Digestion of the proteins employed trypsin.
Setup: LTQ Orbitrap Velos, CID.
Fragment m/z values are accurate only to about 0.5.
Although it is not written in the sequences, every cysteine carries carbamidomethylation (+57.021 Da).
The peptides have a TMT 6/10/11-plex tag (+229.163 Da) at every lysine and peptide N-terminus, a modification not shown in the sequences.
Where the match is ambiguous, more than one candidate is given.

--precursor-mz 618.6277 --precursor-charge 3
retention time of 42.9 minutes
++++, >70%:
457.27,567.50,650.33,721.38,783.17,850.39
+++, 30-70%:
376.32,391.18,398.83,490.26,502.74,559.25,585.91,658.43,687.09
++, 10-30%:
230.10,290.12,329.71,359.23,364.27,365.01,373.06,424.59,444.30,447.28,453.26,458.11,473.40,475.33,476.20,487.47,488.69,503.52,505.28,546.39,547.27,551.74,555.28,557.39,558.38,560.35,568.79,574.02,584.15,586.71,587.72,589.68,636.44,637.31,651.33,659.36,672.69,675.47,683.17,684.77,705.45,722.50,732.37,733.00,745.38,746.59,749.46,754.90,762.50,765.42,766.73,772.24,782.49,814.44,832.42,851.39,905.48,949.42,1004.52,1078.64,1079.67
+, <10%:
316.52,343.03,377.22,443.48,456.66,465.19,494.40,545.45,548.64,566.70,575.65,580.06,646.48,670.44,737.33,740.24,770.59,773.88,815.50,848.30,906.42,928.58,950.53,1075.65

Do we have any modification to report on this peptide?
No modification to report.

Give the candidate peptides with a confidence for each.
NSQVSCVEACVTDR, secure, 99%

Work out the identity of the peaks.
[(290.12, "y2"), (391.18, "y3"), (490.26, "y4"), (650.33, "y5"), (721.38, "y6"), (850.39, "y7"), (949.42, "y8"), (475.33, "y8 2+"), (555.28, "y9 2+"), (559.25, "b3"), (658.43, "b4"), (745.38, "b5"), (905.48, "b6"), (1004.52, "b7"), (502.74, "b7 2+"), (567.50, "b8 2+"), (732.37, "b11 2+"), (783.17, "b12 2+"), (560.35, "b3 iso1"), (651.33, "y5 iso1"), (659.36, "b4 iso1"), (722.50, "y6 iso1"), (851.39, "y7 iso1"), (906.42, "b6 iso1"), (950.53, "y8 iso1")]